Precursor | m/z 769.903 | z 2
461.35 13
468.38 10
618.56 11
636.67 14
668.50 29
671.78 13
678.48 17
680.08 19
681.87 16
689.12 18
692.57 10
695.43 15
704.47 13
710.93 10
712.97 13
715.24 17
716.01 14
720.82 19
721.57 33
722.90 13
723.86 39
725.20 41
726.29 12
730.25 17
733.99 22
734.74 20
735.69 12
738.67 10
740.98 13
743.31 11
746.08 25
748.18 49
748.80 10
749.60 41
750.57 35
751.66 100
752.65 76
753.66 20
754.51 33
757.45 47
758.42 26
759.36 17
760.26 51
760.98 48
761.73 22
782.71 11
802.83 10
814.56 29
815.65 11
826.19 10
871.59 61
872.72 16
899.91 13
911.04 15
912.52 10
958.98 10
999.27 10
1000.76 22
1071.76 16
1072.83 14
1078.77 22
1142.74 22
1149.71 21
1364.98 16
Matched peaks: y(4) (461.35), y(7) (757.45), y(8) (814.56), y(9) (871.59), y(10) (1000.76), y(11) (1071.76), y(12) (1142.74), b(5) (468.38), b(7) (668.50), b(9) (782.71), b(12) (1078.77), b(13) (1149.71), b(15) (1364.98), precursor-H2O 2+ (760.98), y(7) 13C (758.42), y(8) 13C (815.65), y(9) 13C (872.72), y(11) 13C (1072.83)
Call: SPVIAAEGGPQAASQR
Posterior probability: 0.99
Alternative assignments: none close
Modifications: none
Elemental formula: C64H107N21O23
Share of listed intensity explained: 30%
Bonds covered: 9 of 15
Residues whose order the peaks leave open: S1-I4, P10-A12, S14-Q15

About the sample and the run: The sample was sourced from Selaginella moellendorffii. The sample: run type: fraction series; material: green tissue; extract: native protein extract, size exclusion chromatography; fraction: SEC fraction 06. The sample was digested using trypsin. The experiment used Orbitrap Fusion Lumos as its mass spectrometer. Fragment masses are of low resolution, good to about 0.5 m/z.